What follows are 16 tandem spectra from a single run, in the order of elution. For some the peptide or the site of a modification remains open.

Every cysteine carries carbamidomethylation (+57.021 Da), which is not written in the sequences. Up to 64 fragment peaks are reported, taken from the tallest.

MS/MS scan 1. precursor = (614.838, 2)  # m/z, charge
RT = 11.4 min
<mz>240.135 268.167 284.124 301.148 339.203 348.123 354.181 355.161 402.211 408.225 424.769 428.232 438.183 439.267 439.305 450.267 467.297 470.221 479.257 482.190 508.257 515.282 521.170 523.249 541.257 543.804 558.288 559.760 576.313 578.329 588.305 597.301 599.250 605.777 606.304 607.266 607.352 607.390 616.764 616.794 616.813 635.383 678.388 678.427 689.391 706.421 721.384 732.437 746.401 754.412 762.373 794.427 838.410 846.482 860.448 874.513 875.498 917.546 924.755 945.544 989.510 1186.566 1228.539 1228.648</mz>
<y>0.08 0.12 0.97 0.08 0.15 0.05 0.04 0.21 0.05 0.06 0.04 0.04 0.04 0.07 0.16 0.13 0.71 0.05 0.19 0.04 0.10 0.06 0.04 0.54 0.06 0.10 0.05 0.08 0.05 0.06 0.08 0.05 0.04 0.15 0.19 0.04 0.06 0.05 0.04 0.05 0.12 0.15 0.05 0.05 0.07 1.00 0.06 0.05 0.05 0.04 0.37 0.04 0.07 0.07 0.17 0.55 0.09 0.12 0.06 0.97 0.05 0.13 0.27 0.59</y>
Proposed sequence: KAPAVPAAPAAPAN(-17.03)
Posterior probability: 40%
Fragment matches: 240.135 -> int APA; 284.124 -> y3; 339.203 -> int APAV; 355.161 -> y4; 408.225 -> int PAAPA; 450.267 -> b5-NH3; 467.297 -> b5; 479.257 -> int PAAPAA; 523.249 -> y6; 607.390 -> a7; 635.383 -> b7; 678.427 -> a8; 689.391 -> b8-NH3; 706.421 -> b8; 762.373 -> y9; 874.513 -> b10; 917.546 -> a11; 945.544 -> b11

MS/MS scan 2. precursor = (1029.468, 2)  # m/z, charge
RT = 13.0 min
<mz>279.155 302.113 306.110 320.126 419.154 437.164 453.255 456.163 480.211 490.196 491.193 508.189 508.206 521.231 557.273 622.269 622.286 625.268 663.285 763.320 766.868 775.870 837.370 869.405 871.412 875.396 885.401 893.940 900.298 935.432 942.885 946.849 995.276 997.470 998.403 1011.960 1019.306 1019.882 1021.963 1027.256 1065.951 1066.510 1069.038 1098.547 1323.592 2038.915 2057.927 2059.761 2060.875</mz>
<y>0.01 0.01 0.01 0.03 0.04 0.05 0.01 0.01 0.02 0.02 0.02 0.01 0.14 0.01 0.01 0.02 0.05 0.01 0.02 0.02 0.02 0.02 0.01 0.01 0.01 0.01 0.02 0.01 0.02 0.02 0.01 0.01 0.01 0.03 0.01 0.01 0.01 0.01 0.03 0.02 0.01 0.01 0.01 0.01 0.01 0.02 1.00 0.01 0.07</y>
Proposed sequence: STTM(+15.99)APGTAEGTTTITQDMK
Posterior probability: 90%
Peptide ends: one end was not made by the enzyme
Fragment matches: 419.154 -> b4-H2O; 437.164 -> b4; 480.211 -> a5; 490.196 -> b5-H2O; 508.206 -> b5; 521.231 -> y4; 622.286 -> y5; 763.320 -> b8; 766.868 -> y15-H2O++; 775.870 -> y15++; 935.432 -> y18++; 997.470 -> precursor-CH4SO++; 1323.592 -> b14; 2057.927 -> precursor

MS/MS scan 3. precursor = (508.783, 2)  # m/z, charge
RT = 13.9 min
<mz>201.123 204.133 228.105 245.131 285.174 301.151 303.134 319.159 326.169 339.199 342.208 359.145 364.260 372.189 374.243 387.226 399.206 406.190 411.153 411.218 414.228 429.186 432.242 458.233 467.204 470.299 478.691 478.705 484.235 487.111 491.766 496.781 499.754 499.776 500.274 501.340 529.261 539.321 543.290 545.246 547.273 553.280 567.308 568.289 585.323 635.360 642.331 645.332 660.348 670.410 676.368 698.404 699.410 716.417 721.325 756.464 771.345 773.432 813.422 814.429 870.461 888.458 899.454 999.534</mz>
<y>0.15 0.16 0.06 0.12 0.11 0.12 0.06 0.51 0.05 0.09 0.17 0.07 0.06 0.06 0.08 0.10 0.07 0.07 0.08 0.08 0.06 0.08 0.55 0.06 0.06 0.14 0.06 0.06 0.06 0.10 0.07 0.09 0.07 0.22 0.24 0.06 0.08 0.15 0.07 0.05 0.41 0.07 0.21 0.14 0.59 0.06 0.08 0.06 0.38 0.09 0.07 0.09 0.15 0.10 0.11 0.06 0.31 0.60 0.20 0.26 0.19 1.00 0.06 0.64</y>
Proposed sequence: KDLLDIN(+0.98)GK
Posterior probability: 99%
Fragment matches: 204.133 -> y2; 301.151 -> y3-H2O; 319.159 -> y3; 339.199 -> b3-H2O; 387.226 -> y7++; 432.242 -> y4; 470.299 -> b4; 499.776 -> precursor-H2O++; 500.274 -> precursor-NH3++; 529.261 -> y5-H2O; 547.273 -> y5; 567.308 -> b5-H2O; 568.289 -> b5-NH3; 585.323 -> b5; 642.331 -> y6-H2O; 660.348 -> y6; 670.410 -> a6; 698.404 -> b6; 773.432 -> y7; 813.422 -> b7; 870.461 -> b8; 888.458 -> y8

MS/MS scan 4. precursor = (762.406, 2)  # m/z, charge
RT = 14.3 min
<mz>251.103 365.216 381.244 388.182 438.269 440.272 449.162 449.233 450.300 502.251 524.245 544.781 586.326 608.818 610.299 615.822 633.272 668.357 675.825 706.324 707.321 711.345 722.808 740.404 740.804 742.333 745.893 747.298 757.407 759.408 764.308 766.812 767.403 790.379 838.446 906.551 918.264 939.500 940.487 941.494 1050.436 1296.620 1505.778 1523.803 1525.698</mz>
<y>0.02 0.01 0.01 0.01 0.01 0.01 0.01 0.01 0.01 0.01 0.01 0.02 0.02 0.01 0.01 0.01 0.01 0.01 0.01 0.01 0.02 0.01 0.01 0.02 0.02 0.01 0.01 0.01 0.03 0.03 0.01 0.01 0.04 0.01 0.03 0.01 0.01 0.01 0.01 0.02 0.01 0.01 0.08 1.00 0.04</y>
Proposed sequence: KVVEETAPYAAAFK
Posterior probability: 90%
Fragment matches: 365.216 -> y3; 438.269 -> b4-H2O; 544.781 -> b10++; 615.822 -> b12++; 668.357 -> b6-H2O; 757.407 -> b7; 767.403 -> y7; 838.446 -> y8; 939.500 -> y9; 1523.803 -> precursor

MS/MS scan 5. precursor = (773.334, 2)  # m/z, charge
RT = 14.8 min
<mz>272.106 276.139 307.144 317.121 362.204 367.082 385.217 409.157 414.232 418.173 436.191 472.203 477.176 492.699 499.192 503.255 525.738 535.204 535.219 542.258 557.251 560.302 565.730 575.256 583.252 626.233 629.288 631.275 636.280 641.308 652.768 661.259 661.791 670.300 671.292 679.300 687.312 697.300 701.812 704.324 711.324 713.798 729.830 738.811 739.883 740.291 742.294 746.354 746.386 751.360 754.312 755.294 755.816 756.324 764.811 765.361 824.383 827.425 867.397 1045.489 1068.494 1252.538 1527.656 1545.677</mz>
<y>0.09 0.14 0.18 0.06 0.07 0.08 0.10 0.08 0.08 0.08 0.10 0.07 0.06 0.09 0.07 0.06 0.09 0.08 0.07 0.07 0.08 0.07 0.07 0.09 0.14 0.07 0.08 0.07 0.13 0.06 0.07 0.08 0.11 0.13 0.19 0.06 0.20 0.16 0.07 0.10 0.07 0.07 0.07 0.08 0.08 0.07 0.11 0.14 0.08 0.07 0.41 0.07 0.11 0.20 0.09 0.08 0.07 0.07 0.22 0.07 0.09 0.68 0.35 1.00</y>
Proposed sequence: TSSW(+15.99)GGSLGNFECK
Posterior probability: 70%
Fragment matches: 307.144 -> y2; 418.173 -> y3-H2O; 436.191 -> y3; 525.738 -> y10-H2O++; 535.219 -> b5; 583.252 -> y4; 661.259 -> b7-H2O; 670.300 -> y12-H2O++; 679.300 -> y12++; 697.300 -> y5; 713.798 -> y13-H2O++; 754.312 -> y6; 764.811 -> precursor-NH3++; 867.397 -> y7; 1068.494 -> y10; 1252.538 -> y11-H2O; 1545.677 -> precursor

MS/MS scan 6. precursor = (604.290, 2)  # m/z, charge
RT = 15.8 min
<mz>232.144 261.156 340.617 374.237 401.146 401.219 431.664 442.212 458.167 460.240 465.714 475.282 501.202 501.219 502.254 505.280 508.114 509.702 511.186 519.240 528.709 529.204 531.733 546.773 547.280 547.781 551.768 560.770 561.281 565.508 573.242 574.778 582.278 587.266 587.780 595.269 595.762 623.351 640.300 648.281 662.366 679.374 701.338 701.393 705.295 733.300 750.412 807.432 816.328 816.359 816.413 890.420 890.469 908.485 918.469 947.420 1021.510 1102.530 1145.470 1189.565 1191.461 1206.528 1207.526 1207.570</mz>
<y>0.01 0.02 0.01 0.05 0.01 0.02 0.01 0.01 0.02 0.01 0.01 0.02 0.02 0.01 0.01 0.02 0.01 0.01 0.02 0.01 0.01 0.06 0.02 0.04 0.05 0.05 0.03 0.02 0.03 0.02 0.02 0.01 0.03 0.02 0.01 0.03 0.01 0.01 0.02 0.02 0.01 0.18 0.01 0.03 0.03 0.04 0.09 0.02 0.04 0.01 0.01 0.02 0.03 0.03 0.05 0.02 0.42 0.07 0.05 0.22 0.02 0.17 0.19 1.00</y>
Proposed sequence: DAMT(-18.01)GAGFTIGGK
Posterior probability: 60%
Could also be: D(-18.01)AMTGAGFTIGGK (15%)
The site of the modification is ambiguous.
Fragment matches under the best match: 261.156 -> y3; 374.237 -> y4; 401.146 -> b4; 458.167 -> b5; 475.282 -> y5; 502.254 -> y11-H2O++; 511.186 -> b6-H2O; 529.204 -> b6; 546.773 -> y12++; 679.374 -> y7; 705.295 -> a8; 733.300 -> b8; 750.412 -> y8; 807.432 -> y9; 816.328 -> b9-H2O; 890.469 -> y10; 947.420 -> b10; 1021.510 -> y11; 1207.570 -> precursor

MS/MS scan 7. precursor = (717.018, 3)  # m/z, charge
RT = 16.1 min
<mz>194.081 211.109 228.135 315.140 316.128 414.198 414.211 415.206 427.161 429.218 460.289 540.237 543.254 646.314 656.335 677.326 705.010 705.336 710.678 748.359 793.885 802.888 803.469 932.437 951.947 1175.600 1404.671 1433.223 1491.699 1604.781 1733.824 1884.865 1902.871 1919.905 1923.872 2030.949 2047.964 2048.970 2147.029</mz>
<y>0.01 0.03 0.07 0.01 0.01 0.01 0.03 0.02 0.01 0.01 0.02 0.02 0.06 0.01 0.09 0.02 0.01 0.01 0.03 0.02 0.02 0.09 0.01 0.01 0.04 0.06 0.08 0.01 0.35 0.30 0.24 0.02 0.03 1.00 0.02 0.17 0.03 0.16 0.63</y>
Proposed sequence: VQWEISNDEVTDRDTALR as its M+2 isotope
Posterior probability: 90%
Fragment matches: 211.109 -> b2-NH3; 228.135 -> b2; 316.128 -> int WE; 414.211 -> b3; 415.206 -> y7-NH3++; 460.289 -> y4; 543.254 -> b4; 656.335 -> b5; 710.678 -> precursor-NH3+++; 793.885 -> y14-H2O++; 802.888 -> y14++; 951.947 -> y16-NH3++; 1175.600 -> y10; 1404.671 -> y12; 1491.699 -> y13; 1604.781 -> y14; 1733.824 -> y15; 1902.871 -> y16-NH3; 1919.905 -> y16; 2030.949 -> y17-NH3; 2047.964 -> y17; 2048.970 -> y17 isotope; 2147.029 -> precursor

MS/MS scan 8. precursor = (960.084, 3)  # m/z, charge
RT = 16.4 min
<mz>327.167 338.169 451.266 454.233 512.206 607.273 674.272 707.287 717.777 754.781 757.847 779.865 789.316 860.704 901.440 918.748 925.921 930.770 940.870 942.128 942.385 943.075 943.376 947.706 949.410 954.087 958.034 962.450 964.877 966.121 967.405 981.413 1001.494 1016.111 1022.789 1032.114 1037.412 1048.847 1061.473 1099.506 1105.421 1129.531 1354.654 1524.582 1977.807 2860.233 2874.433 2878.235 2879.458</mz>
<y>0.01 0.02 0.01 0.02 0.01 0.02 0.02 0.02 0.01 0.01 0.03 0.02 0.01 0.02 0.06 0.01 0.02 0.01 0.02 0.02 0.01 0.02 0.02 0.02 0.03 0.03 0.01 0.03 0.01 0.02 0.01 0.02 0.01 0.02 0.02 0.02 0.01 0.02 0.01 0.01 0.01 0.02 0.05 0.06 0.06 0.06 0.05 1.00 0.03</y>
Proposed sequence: ETSPMSMHQSFTCPQEVGTYEIYR
Posterior probability: 55%
Fragment matches: 451.266 -> y3; 674.272 -> b12-NH3++; 757.847 -> y12++; 901.440 -> y7; 954.087 -> precursor-H2O+++; 1129.531 -> y9; 1354.654 -> y11; 1524.582 -> b13; 1977.807 -> b17; 2878.235 -> precursor

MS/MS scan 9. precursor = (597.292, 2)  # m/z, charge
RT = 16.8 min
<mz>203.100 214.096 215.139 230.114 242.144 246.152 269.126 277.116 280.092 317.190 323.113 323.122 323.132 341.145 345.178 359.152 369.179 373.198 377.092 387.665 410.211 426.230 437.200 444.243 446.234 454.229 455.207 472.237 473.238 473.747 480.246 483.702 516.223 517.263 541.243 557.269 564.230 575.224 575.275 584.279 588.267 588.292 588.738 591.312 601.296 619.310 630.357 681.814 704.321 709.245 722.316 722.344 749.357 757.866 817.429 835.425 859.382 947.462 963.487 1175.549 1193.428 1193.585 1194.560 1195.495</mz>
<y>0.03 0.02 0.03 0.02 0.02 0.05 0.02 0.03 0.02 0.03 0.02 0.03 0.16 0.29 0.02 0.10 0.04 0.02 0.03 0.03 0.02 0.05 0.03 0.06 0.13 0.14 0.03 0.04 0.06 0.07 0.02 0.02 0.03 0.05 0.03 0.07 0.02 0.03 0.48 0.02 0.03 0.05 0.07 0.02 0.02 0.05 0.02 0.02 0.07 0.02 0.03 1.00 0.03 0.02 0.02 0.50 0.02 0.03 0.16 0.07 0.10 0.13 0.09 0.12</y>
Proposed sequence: ETQLFEEAAR
Posterior probability: 99%
Peptide ends: one end was not made by the enzyme
Fragment matches: 203.100 -> a2; 230.114 -> int TQ; 246.152 -> y2; 277.116 -> int FE; 317.190 -> y3; 341.145 -> b3-H2O; 359.152 -> b3; 444.243 -> a4; 446.234 -> y4; 454.229 -> b4-H2O; 455.207 -> b4-NH3; 472.237 -> b4; 473.238 -> y8-H2O++; 557.269 -> y5-H2O; 575.275 -> y5; 588.292 -> precursor-H2O++; 591.312 -> a5; 601.296 -> b5-H2O; 619.310 -> b5; 704.321 -> y6-H2O; 722.344 -> y6; 817.429 -> y7-H2O; 835.425 -> y7; 859.382 -> b7-H2O; 963.487 -> y8

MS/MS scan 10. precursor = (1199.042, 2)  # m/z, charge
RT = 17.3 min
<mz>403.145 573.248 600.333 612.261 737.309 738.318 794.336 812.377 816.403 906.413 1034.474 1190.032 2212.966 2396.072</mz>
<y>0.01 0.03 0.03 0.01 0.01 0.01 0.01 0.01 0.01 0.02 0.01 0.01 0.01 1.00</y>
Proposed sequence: PSPSQDTVACTCPSCGNLFAVK as its M+1 isotope
Posterior probability: 50%
Could also be: PSPSQDTVACTCPSCGN(+0.98)LFAVK (10%)
A deamidated peptide is hard to tell from a heavier isotope of the unmodified one.
Fragment matches under the best match: 612.261 -> b6; 812.377 -> b8; 1190.032 -> precursor-NH3++; 2396.072 -> precursor

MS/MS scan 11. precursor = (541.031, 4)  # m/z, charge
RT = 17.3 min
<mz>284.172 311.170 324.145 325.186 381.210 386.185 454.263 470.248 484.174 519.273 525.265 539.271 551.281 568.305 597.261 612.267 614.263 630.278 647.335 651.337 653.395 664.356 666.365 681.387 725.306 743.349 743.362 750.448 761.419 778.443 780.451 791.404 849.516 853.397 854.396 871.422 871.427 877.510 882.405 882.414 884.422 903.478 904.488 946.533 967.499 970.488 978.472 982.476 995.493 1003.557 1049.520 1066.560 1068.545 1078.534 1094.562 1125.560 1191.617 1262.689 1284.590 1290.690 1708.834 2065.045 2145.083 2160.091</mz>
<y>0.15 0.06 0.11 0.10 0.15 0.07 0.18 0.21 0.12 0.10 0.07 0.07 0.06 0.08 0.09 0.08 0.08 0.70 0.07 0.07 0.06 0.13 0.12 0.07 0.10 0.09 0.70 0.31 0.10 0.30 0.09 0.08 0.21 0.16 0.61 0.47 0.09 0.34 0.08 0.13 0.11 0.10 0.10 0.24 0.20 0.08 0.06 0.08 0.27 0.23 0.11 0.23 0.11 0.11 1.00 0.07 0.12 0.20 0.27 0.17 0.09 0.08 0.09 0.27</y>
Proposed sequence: PIDKPNLVCGPVQICWHK
Posterior probability: 98%
Fragment matches: 284.172 -> y2; 324.145 -> int WH; 325.186 -> int PNL; 381.210 -> b7-NH3++; 454.263 -> b4; 470.248 -> y3; 484.174 -> int CWH; 519.273 -> b9++; 539.271 -> b10-NH3++; 597.261 -> int ICWH; 612.267 -> y4-H2O; 630.278 -> y4; 743.362 -> y5; 750.448 -> a7; 761.419 -> b7-NH3; 778.443 -> b7; 849.516 -> a8; 854.396 -> y6-NH3; 871.422 -> y6; 877.510 -> b8; 970.488 -> y7; 1066.560 -> a10; 1094.562 -> b10; 1191.617 -> b11; 1262.689 -> a12; 1284.590 -> y10; 1290.690 -> b12

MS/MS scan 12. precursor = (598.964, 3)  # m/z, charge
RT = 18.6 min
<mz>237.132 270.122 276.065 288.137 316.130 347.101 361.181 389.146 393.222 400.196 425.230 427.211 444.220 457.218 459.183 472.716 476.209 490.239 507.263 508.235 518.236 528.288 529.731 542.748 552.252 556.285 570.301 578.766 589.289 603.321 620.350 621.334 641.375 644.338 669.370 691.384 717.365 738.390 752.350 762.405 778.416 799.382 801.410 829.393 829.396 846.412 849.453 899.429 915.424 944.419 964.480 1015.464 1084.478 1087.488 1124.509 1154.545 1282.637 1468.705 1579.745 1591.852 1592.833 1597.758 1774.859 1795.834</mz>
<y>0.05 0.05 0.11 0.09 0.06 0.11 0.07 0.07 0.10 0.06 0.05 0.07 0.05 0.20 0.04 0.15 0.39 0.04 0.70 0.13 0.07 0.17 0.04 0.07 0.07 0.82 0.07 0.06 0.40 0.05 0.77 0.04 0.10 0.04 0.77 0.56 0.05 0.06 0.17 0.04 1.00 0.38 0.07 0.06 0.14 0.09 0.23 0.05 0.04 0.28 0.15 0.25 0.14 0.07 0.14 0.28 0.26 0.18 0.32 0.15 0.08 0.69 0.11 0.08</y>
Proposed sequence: VHYGVICDASALNAFR as its M+2 isotope
Posterior probability: 99%
Fragment matches: 237.132 -> b2; 276.065 -> int CD; 347.101 -> int CDA; 389.146 -> int ICD; 393.222 -> y3; 400.196 -> b3; 425.230 -> y8++; 457.218 -> b4; 472.716 -> b8++; 490.239 -> y4-NH3; 507.263 -> y4; 508.235 -> b9++; 528.288 -> a5; 542.748 -> b10-H2O++; 556.285 -> b5; 603.321 -> y5-NH3; 620.350 -> y5; 641.375 -> a6; 669.370 -> b6; 691.384 -> y6; 778.416 -> y7; 829.396 -> b7; 849.453 -> y8; 944.419 -> b8; 964.480 -> y9; 1015.464 -> b9; 1084.478 -> b10-H2O; 1124.509 -> y10

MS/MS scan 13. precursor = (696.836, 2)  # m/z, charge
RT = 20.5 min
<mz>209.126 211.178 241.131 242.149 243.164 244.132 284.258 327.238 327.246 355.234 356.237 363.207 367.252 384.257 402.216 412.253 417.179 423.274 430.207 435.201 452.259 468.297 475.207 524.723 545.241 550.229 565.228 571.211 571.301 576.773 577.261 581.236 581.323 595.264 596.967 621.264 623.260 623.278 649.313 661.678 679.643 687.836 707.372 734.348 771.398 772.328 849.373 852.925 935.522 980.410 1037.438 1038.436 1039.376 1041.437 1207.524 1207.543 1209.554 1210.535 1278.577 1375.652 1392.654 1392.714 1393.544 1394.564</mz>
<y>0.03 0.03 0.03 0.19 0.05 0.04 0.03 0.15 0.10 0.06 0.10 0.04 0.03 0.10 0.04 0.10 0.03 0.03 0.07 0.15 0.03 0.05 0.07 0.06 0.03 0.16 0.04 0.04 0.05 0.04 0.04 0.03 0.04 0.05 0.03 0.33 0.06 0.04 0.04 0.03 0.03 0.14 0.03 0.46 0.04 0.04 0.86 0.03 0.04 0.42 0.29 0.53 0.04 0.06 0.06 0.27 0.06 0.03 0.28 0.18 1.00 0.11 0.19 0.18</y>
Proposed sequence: IAGLGMDLADMER as its M+1 isotope
Posterior probability: 99%
Fragment matches: 242.149 -> b3; 327.238 -> a4; 355.234 -> b4; 384.257 -> a5; 412.253 -> b5; 417.179 -> int LGMD; 435.201 -> y3; 550.229 -> y4; 595.264 -> y11-H2O++; 621.264 -> y5; 734.348 -> y6; 771.398 -> b8; 849.373 -> y7; 980.410 -> y8; 1037.438 -> y9; 1038.436 -> y9 isotope; 1207.543 -> y11; 1278.577 -> y12

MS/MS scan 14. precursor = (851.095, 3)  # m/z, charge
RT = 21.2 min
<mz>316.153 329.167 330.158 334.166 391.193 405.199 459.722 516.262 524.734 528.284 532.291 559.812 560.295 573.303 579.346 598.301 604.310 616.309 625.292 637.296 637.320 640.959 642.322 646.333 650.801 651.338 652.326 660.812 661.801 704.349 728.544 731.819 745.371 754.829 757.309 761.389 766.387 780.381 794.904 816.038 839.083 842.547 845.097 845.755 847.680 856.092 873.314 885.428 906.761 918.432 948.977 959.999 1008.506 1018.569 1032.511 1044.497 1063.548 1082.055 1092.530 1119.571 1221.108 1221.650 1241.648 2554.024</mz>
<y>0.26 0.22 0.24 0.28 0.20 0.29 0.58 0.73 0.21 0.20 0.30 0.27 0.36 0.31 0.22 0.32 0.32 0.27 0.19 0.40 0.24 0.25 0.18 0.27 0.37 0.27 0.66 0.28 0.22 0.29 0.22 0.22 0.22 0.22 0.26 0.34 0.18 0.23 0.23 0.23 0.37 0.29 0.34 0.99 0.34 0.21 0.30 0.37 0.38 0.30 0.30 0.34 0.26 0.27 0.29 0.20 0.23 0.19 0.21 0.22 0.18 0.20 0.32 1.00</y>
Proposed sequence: N(+0.98)GRPTDIYILSSNGPTVQFVESR
Posterior probability: 55%
Fragment matches: 316.153 -> int VES; 391.193 -> y3; 459.722 -> b8++; 516.262 -> b9++; 560.295 -> y10++; 573.303 -> int PTVQF; 616.309 -> b11++; 637.320 -> y5; 652.326 -> y12-NH3++; 704.349 -> y13++; 745.371 -> b14++; 845.097 -> precursor-H2O+++; 885.428 -> b17-NH3++; 918.432 -> b8; 948.977 -> b18-H2O++; 1063.548 -> y19++; 1119.571 -> y10

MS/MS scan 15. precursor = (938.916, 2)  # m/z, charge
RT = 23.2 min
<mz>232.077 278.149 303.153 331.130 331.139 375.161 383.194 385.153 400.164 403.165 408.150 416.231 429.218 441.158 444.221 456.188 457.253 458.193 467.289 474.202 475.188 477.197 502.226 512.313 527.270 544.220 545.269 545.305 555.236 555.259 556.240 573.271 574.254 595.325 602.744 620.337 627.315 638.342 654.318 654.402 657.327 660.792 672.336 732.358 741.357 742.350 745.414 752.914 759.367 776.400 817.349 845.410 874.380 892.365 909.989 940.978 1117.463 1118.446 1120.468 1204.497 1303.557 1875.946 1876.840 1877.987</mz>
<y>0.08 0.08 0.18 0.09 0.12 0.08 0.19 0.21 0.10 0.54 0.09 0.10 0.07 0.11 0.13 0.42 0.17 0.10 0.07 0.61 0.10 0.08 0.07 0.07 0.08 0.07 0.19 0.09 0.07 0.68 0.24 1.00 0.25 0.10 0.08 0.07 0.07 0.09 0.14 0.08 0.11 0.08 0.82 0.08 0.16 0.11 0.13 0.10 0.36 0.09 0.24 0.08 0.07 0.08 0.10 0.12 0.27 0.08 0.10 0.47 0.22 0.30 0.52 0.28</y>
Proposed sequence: ELCAVVSPEGMFDYMK as its M+1 isotope
Posterior probability: 99%
Fragment matches: 278.149 -> y2; 331.139 -> int CAV; 375.161 -> a3; 385.153 -> b3-H2O; 403.165 -> b3; 456.188 -> b4-H2O; 474.202 -> b4; 545.269 -> a5; 555.259 -> b5-H2O; 556.240 -> y4; 573.271 -> b5; 602.744 -> y10++; 654.318 -> b6-H2O; 672.336 -> b6; 741.357 -> b7-H2O; 759.367 -> b7; 817.349 -> y14++; 1117.463 -> y9; 1204.497 -> y10; 1303.557 -> y11

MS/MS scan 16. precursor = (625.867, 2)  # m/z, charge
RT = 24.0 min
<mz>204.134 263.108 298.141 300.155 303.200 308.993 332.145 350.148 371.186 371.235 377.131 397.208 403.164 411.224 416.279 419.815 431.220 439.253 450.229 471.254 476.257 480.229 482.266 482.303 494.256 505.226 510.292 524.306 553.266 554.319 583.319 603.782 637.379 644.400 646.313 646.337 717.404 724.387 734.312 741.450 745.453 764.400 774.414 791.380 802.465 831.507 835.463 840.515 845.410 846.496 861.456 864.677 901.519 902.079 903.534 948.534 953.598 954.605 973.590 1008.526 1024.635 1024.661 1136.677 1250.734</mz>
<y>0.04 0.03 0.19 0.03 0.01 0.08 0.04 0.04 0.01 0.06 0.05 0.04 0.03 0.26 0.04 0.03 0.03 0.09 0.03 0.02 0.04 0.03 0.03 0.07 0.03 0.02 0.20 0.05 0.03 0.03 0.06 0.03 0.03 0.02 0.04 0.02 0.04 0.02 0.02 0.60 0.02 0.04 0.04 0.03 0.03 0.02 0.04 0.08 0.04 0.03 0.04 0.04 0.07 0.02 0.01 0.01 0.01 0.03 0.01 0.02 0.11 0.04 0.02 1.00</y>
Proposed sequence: PEALVPVEIVGK
Posterior probability: 99%
Peptide ends: one end was not made by the enzyme
Fragment matches: 204.134 -> y2; 298.141 -> b3; 303.200 -> y3; 371.235 -> y7++; 411.224 -> b4; 416.279 -> y4; 439.253 -> int PVEI; 510.292 -> b5; 644.400 -> y6; 741.450 -> y7; 835.463 -> b8; 840.515 -> y8; 948.534 -> b9; 953.598 -> y9; 1024.635 -> y10; 1136.677 -> y11-NH3; 1250.734 -> precursor

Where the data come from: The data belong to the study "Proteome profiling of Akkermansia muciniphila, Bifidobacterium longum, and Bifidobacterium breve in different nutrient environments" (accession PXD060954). The sample analysed here came from Akkermansia muciniphila ATCC BAA-835. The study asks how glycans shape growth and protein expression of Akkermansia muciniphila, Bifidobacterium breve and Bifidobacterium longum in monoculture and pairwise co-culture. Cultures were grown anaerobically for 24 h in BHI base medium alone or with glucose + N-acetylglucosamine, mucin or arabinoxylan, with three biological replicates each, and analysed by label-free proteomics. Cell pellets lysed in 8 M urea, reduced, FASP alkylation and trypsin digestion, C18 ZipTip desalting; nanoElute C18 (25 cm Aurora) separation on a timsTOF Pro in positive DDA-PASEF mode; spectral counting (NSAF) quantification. Sample conditions: strain: ATCC BAA-835; treatment: monoculture; medium: BHI base medium; material: cell pellet; time: 24 h. The protease used was trypsin. For these measurements the instrument was timsTOF Pro.